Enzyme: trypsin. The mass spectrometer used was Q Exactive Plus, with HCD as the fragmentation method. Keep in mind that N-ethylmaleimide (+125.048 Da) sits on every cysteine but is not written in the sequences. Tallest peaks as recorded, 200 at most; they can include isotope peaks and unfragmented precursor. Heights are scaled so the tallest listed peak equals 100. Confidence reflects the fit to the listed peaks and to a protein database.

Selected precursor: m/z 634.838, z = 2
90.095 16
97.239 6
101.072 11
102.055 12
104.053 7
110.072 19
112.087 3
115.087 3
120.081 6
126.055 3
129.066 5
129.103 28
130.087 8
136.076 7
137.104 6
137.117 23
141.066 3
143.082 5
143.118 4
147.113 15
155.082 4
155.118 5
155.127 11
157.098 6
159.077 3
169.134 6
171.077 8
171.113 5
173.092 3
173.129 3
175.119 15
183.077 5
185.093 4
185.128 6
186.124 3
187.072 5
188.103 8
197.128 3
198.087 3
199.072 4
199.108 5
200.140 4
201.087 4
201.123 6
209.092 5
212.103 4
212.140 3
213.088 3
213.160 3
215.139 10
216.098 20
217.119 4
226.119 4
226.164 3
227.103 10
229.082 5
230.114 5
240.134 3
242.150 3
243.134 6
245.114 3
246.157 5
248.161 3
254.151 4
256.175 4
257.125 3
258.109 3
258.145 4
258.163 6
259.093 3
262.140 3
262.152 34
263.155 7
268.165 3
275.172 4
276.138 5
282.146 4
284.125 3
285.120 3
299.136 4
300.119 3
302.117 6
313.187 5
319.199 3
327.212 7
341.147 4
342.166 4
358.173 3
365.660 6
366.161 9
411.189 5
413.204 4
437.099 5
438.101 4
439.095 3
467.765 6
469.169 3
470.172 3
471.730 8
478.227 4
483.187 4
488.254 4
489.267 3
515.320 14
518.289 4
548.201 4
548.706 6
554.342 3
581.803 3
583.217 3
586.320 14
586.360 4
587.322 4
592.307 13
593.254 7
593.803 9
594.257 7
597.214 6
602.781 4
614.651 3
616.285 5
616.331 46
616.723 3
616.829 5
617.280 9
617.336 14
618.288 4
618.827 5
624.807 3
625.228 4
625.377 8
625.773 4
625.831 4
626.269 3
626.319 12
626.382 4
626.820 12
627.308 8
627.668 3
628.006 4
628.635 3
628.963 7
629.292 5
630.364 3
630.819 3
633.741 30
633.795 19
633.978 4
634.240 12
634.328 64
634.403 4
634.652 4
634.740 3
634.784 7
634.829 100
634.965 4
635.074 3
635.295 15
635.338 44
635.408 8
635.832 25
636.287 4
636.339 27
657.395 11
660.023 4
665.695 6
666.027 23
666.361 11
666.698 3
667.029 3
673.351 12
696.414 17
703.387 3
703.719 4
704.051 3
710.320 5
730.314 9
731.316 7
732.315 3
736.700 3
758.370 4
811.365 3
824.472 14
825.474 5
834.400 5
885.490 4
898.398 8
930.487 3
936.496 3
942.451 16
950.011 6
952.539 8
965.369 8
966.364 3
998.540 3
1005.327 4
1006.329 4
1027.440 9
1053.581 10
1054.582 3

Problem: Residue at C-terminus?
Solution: Lysine, written K.

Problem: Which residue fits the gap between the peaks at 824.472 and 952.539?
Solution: The difference is 128.067, which corresponds to glutamine (Q), residue mass 128.059.

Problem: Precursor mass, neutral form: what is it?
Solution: The calculation (m/z − 1.00728) × 2 returns 1267.661 Da.

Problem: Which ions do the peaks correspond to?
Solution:
155.127,y1
256.175,y2
327.212,y3
554.342,y5
625.377,y6
696.414,y7
824.472,y8
952.539,y9
1053.581,y10
216.098,b2
137.117,y1-H2O
467.765,y9-H2O++
518.289,y10-H2O++
198.087,b2-H2O
199.072,b2-NH3
299.136,b3-H2O
300.119,b3-NH3
811.365,b8-H2O
188.103,a2
625.831,precursor-H2O++
626.319,precursor-NH3++
101.072,Q immonium
626.820,precursor-NH3++ isotope
825.474,y8 isotope
1054.582,y10 isotope

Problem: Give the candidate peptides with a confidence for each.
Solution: NTTQQAANLATK[+8.0142] (secure, 99%)

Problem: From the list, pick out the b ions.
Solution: b2.